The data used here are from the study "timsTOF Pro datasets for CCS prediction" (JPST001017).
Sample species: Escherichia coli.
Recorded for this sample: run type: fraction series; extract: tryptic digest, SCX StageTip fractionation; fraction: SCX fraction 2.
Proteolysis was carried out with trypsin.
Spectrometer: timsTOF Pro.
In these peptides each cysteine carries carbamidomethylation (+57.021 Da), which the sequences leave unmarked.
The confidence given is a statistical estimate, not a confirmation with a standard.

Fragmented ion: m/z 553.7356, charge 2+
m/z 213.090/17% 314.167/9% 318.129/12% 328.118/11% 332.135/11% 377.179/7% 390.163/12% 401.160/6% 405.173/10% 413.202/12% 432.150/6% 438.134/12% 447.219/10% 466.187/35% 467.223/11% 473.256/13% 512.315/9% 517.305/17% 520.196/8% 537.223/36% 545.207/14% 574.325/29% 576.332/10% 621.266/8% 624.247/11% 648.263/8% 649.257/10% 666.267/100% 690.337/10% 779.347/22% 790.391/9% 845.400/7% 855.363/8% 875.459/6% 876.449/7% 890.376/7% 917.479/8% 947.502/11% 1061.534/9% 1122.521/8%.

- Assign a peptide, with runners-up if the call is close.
  #1 (pyro)-QSELEAMCR (confidence 0.99)

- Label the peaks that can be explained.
  m/z 466.187: y3 +MCR
m/z 537.223: y4 +A
m/z 666.267: y5 +E
m/z 779.347: y6 +L
m/z 520.196: y4-NH3
m/z 648.263: y5-H2O
m/z 890.376: y7-H2O
m/z 624.247: b6-NH3
m/z 314.167: internal LEA

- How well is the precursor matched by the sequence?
  By calculation the m/z is 553.7339, which means an error of +3.1 ppm.